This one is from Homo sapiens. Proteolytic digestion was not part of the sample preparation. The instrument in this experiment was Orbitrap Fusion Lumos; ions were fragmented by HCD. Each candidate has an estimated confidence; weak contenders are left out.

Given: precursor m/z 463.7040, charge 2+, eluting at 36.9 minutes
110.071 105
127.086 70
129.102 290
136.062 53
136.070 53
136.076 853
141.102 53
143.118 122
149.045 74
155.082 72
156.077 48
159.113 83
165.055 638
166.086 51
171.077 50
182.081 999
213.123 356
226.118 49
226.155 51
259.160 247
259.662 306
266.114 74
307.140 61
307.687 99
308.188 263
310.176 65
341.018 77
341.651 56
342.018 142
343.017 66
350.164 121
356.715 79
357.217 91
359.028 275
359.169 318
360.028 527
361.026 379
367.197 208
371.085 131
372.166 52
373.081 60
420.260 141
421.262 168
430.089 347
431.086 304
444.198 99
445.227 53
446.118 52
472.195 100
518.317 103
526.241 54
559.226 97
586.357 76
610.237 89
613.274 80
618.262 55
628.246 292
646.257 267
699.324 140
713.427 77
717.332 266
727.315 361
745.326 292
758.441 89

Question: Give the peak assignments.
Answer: {"Imm-H": 110.071, "Imm-Y": 136.076, "y1": 182.081, "a5": 444.198, "b5": 472.195, "b6": 559.226, "a7": 618.262, "b7-H2O": 628.246, "b7": 646.257, "a8": 717.332, "b8-H2O": 727.315, "b8": 745.326}

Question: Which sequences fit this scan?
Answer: GGYGHSSVY
Confidence: very strong, 98%

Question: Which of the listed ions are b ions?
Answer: b5, b6, b7 and b8.

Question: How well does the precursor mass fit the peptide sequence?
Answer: The theoretical value, m/z 463.7038, yields a relative error of +0.5 ppm.

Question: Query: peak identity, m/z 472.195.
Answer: m/z: 472.195 | Ion: b5 | Description: the first 5 residues (GGYGH), charge 1+

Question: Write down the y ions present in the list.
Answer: y1.